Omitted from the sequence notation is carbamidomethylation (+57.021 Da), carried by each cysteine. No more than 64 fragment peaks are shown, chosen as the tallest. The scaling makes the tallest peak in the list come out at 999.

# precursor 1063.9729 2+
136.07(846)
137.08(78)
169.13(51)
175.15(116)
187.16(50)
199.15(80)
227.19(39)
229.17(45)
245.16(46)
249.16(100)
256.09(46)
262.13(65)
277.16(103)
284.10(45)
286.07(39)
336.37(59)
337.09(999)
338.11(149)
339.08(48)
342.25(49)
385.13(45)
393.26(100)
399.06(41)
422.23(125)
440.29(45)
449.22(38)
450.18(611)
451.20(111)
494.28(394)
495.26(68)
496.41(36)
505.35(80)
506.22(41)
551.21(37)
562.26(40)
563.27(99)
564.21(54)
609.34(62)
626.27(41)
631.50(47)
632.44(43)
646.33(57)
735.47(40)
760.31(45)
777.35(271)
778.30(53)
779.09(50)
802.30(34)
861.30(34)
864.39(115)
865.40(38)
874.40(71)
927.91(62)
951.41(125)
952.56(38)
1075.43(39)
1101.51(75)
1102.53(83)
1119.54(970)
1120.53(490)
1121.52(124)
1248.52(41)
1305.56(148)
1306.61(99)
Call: [+42.0106]-MYLLDGSGEPASSPADTMSR
Estimated confidence: 0.99
PTMs: acetylation on the N-terminus; Calculated monoisotopic mass: 2125.9296 Da; Precursor mass error: +0.8 ppm; Share of listed intensity explained: 76%; Cleavages seen: 15 of 19; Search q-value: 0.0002; From protein: ArfGAP with GTPase domain, ankyrin repeat and PH domain 1 (Agap1, A0A8I6AWZ3); Location: 242-261
Marked peaks: 337.09 b2, 1119.54 y11, 136.07 Imm-Y, 450.18 b3, 1120.53 y11 iso1, 494.28 y4, 777.35 y7, 1305.56 y13, 951.41 y9, 422.23 a3, 175.15 y1, 864.39 y8, 451.20 b3 iso1, 393.26 y3, 563.27 b4, 1306.61 y13 iso1, 1102.53 y11-NH3, 1101.51 y11-H2O, 495.26 y4 iso1, 262.13 y2, 609.34 y5, 778.30 y7 iso1, 245.16 y2-NH3, 760.31 y7-NH3, 1248.52 y12, 735.47 b6, 952.56 y9 iso1, 865.40 y8 iso1, 861.30 b8-H2O

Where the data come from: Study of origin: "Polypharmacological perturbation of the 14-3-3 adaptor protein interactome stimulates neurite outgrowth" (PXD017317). The sample analysed here came from Rattus norvegicus. Experimental condition: material: cortical neuron lysate; time: 7 days in vitro; extract: GST-14-3-3 epsilon pull-down. Protein digestion was performed with trypsin. Data acquired on Orbitrap Fusion. Fragment m/z values are accurate only to about 0.5.